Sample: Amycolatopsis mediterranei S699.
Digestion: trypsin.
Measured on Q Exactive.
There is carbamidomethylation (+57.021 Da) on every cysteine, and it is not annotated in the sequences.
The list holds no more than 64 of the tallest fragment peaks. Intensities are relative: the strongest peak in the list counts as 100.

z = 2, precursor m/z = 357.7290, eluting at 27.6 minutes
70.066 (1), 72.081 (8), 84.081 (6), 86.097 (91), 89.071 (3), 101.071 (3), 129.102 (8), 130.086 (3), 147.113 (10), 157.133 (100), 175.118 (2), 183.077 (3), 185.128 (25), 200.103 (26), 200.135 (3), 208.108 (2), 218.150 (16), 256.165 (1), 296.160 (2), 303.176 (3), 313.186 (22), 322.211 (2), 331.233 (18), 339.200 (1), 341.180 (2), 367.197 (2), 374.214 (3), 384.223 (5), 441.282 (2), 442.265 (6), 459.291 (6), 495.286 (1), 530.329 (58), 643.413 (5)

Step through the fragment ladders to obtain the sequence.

The 2+ precursor ion, m/z 357.7290, has neutral mass 713.443 Da.

y series, read from the C-terminus, beginning at water plus a proton (19.018):
y1 147.113: +128.095 = K
y2 218.150: +71.037 = A
y3 331.233: +113.083 = L/I
y4 459.291: +128.058 = Q
y5 530.329: +71.038 = A
y6 643.413: +113.084 = L/I
Taking the last y ion from MH+ leaves 71.04 = A

b series, N-terminal end first, starting from the mass of a proton (1.007):
b2 185.128: +184.121 = a gap, perhaps A + L/I
b3 256.165: +71.037 = A
b4 384.223: +128.058 = Q
Going from the last b ion to the whole peptide (MH+ minus water): 312.22 = possibly R + R

Peptide match ALAQLAK; calc. mass 713.444 Da. The ladders do not distinguish L from I.

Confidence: 0.99
What each peak is:
84.081,imm(K-NH3)
86.097,imm(L/I)
101.071,imm(Q)
129.102,y1-H2O
130.086,y1-NH3
147.113,y1
157.133,a2
185.128,b2
200.103,int. AQ
218.150,y2
256.165,b3
313.186,int. LAQ
322.211,y6^2
331.233,y3
367.197,b4-NH3
384.223,b4
441.282,y4-H2O
442.265,y4-NH3
459.291,y4
530.329,y5
643.413,y6